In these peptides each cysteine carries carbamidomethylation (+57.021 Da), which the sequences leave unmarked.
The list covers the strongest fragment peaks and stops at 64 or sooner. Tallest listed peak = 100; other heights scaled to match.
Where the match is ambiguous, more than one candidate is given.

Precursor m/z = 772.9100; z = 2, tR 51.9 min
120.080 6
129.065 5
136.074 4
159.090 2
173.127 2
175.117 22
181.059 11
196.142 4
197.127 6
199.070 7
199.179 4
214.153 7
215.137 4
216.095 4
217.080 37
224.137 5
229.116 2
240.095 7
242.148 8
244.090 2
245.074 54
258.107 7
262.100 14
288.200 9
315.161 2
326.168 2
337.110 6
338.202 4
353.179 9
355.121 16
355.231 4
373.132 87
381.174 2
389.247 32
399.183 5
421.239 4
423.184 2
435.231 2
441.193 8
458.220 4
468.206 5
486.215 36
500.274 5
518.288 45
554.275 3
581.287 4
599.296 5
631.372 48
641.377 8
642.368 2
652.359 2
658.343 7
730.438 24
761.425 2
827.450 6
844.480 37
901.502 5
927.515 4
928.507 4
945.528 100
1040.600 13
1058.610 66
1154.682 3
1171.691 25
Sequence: DEQLLTNVLETLR isolated at M+1
Est. probability: 90%
Not ruled out: -
Mods: none; Molecular formula: C66H114N18O24; Monoisotopic mass: 1542.8253 Da; Intensity explained: 84%; Backbone bonds with an ion: 11 of 12; Source protein: Cleavage and polyadenylation specificity factor subunit 2 (CPSF2, Q9P2I0); Protein's organism: Homo sapiens; Order taken from the database: D1-E2
Peak labels: 175.117 = y1, 288.200 = y2, 389.247 = y3, 518.288 = y4, 631.372 = y5, 730.438 = y6, 844.480 = y7, 945.528 = y8, 1058.610 = y9, 1171.691 = y10, 245.074 = b2, 373.132 = b3, 486.215 = b4, 599.296 = b5, 500.274 = y4-H2O, 827.450 = y7-NH3, 927.515 = y8-H2O, 928.507 = y8-NH3, 1040.600 = y9-H2O, 641.377 = y11-H2O(2+), 355.121 = b3-H2O, 468.206 = b4-H2O, 581.287 = b5-H2O, 217.080 = a2, 458.220 = a4, 197.127 = int LT-H2O, 214.153 = int QL-CO, 215.137 = int LT, 216.095 = int TN, 240.095 = int EQ-H2O, 242.148 = int QL, 258.107 = int EQ, 315.161 = int TNV, 355.231 = int QLL

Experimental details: In terms of species, the sample is from Homo sapiens. Proteins were subjected to digestion with trypsin. Method used for fragmentation: HCD.